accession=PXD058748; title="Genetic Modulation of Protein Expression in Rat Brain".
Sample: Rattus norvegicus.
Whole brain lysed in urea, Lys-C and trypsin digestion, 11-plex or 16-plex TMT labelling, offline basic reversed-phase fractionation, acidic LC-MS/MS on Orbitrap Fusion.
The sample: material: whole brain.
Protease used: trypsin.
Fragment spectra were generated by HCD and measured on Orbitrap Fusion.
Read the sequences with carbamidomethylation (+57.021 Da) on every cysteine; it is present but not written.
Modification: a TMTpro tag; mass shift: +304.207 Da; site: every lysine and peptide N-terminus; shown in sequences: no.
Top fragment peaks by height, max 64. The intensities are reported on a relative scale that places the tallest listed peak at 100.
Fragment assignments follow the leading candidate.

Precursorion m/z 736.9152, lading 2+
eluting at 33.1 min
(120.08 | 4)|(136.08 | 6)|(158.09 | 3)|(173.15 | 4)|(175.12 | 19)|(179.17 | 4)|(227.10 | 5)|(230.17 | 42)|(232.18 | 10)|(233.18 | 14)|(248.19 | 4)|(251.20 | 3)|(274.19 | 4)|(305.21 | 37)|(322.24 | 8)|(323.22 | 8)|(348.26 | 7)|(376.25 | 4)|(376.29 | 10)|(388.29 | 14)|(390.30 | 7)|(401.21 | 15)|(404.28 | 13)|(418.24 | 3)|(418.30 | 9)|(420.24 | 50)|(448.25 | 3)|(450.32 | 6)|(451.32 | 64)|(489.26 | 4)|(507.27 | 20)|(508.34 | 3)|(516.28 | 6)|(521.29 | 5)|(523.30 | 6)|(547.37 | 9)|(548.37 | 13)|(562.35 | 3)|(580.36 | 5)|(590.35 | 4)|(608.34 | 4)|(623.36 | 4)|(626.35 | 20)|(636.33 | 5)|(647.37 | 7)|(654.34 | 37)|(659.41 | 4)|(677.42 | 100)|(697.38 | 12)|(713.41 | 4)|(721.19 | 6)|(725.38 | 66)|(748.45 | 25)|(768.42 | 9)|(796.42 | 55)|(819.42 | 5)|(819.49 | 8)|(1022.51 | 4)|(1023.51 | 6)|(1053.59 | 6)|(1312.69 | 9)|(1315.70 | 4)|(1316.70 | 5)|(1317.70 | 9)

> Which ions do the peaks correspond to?
mz,ion
677.42,y3
725.38,b4
451.32,y1
796.42,b5
420.24,b1
654.34,b3
305.21,tag ion
748.45,y4
626.35,a3
507.27,b2
697.38,a4
768.42,a5
819.49,y5
1053.59,y7
636.33,b3-H2O
580.36,y2
227.10,internal PE
659.41,y3-H2O
1022.51,b7
120.08,F immonium
489.26,b2-H2O
562.35,y2-H2O

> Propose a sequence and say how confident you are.
DSFAAPEK
Confidence in the match: 99%
Next best: nothing close